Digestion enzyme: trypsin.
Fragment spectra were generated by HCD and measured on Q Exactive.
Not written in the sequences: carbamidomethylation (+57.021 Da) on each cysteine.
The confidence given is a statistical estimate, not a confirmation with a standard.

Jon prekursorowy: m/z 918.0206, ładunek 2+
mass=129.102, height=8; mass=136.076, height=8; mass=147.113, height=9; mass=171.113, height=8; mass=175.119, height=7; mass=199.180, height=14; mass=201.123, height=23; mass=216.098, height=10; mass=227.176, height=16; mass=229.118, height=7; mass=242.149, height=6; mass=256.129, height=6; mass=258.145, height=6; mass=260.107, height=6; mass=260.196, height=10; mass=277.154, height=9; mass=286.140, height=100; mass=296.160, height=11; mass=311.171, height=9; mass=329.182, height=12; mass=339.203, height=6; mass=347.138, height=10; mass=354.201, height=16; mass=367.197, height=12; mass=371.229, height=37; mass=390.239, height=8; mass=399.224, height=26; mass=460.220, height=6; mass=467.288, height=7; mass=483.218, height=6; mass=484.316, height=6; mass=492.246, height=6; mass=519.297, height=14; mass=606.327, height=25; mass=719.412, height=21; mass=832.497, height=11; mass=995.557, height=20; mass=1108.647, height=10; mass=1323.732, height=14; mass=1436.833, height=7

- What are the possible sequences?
  LGDILSQLYILSCVLK
How sure: 0.99
Alternatives: nothing close

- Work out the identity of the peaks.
  y1-H2O (129.10), immonium Y (136.08), y1 (147.11), b2 (171.11), internal IL-CO (199.18), internal LS (201.12), internal SQ (216.10), internal IL (227.18), internal DI (229.12), internal QL (242.15), a3 (258.15), internal CV (260.11), y2 (260.20), internal LY (277.15), b3 (286.14), internal LSQ-H2O (311.17), internal LSQ (329.18), internal SCV (347.14), a4 (371.23), internal LYI (390.24), b4 (399.22), internal LSCV (460.22), internal SQLY (492.25), y4 (519.30), y5 (606.33), y6 (719.41), y7 (832.50), y8 (995.56), y9 (1108.65), y11 (1323.73)

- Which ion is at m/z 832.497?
  What appears at m/z 832.497 is y7, namely the last 7 residues (ILSCVLK), charge 1+.

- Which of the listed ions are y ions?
  y1, y2, y4, y5, y6, y7, y8, y9 and y11.

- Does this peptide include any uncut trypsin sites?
  No.

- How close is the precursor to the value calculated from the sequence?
  The error is -0.4 ppm, given a calculated m/z of 918.0210.